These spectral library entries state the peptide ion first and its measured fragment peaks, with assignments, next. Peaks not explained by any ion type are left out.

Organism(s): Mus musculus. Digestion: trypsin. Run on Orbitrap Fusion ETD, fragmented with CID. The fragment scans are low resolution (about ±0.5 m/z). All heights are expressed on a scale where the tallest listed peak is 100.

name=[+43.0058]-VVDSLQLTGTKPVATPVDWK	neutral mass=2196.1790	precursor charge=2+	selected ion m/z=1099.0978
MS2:
333.20, 36 = y2
426.26, 10 = b4-H2O
539.27, 14 = b5-H2O
644.42, 49 = y5
645.40, 16 = y5 iso1
745.45, 15 = y6
798.53, 29 = b7
816.53, 19 = y7
899.60, 17 = b8
921.30, 48 = y17^2+
978.90, 19 = y18^2+
1012.67, 68 = y9
1013.66, 46 = y9 iso1
1028.42, 36 = y19^2+
1057.64, 12 = b10
1090.47, 50 = parent-H2O^2+
1140.77, 18 = y10
1141.70, 14 = y10 iso1
1241.74, 13 = y11
1298.75, 39 = y12
1299.74, 32 = y12 iso1
1381.92, 12 = b13
1382.94, 11 = b13 iso1
1399.84, 40 = y13
1400.81, 32 = y13 iso1
1512.92, 21 = y14
1513.92, 19 = y14 iso1
1553.93, 13 = b15
1554.96, 12 = b15 iso1
1823.06, 11 = y17-H2O
1848.02, 32 = b18-NH3
1848.98, 27 = b18-NH3 iso1
1865.06, 83 = b18
1866.02, 100 = b18 iso1
Est. probability: 0.90

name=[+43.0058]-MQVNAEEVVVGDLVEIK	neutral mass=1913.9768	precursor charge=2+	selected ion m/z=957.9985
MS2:
389.25, 30 = y3
716.45, 29 = y6
773.53, 97 = y7
774.47, 44 = y7 iso1
872.60, 56 = y8
873.61, 32 = y8 iso1
944.47, 50 = b8
949.40, 100 = parent-H2O^2+
971.56, 35 = y9
972.64, 18 = y9 iso1
1043.44, 58 = b9
1044.55, 41 = b9 iso1
1070.56, 20 = y10
1142.58, 69 = b10
1143.58, 63 = b10 iso1
1199.69, 27 = y11
1200.65, 18 = y11 iso1
1526.75, 52 = b14
1768.96, 33 = b16
Est. probability: 0.85

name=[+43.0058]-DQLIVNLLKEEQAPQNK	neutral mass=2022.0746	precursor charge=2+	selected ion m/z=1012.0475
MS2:
400.21, 52 = b3
486.32, 86 = y4
557.42, 31 = y5
839.58, 100 = b7
840.40, 30 = b7 iso1
926.53, 42 = y8-NH3
933.18, 99 = y16^2+
943.50, 57 = y8
1071.61, 67 = y9
1072.70, 39 = y9 iso1
1184.65, 51 = y10
1185.72, 28 = y10 iso1
1338.92, 38 = b11
1411.84, 53 = y12
1412.86, 37 = y12 iso1
1510.90, 52 = y13
1511.83, 37 = y13 iso1
1537.81, 36 = b13
Est. probability: 0.85